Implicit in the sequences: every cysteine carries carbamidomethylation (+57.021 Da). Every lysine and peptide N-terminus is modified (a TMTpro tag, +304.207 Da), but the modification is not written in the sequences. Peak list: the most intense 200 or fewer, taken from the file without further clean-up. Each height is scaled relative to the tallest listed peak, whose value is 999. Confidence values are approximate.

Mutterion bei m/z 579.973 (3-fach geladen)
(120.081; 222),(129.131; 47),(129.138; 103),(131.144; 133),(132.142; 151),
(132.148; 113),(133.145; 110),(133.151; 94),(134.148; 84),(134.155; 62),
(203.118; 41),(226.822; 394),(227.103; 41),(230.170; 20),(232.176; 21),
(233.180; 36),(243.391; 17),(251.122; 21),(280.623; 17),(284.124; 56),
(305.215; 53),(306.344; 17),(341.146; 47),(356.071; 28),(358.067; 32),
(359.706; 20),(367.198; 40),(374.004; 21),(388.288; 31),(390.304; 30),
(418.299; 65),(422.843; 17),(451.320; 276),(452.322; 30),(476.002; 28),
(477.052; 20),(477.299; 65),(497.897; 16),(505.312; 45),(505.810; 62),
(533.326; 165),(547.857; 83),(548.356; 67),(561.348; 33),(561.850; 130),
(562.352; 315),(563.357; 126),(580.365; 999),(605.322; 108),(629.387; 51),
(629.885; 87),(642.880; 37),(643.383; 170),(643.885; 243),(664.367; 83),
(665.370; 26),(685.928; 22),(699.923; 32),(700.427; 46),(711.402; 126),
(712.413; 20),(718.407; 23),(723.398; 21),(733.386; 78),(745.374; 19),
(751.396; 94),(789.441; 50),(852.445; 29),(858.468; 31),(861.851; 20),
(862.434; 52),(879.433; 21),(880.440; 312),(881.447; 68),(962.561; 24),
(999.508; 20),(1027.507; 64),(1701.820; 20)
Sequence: IDMSEFMEK
Posterior probability: 0.99
Mods: only the fixed ones
Elemental formula: C64[13C]14H126N12[15N]4O23S2
Backbone bonds with an ion: 7 of 8
Measured neutral mass: 1736.897 Da
Residues the ladder does not order: M7-E8
Fragment annotation: y2-H2O 562.352, b5 880.440, y1 451.320, immonium F 120.081, b2 533.326, tag reporter 132.142, tag reporter 131.144, y2-H2O isotope 563.357, y3 711.402, tag reporter 132.148, tag reporter 133.145, tag reporter 129.138, tag reporter 133.151, b4 751.396, tag reporter 134.148, b3 664.367, b4-H2O 733.386, b5 isotope 881.447, b1 418.299, b6 1027.507, tag reporter 134.155, whole tag 305.215, b5-H2O 862.434, tag reporter 129.131, y4 858.468, a1 390.304, y1 isotope 452.322, a5 852.445, b3 isotope 665.370, a4 723.398, a6 999.508

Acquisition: The protease here was trypsin. Data acquired on Orbitrap Fusion Lumos.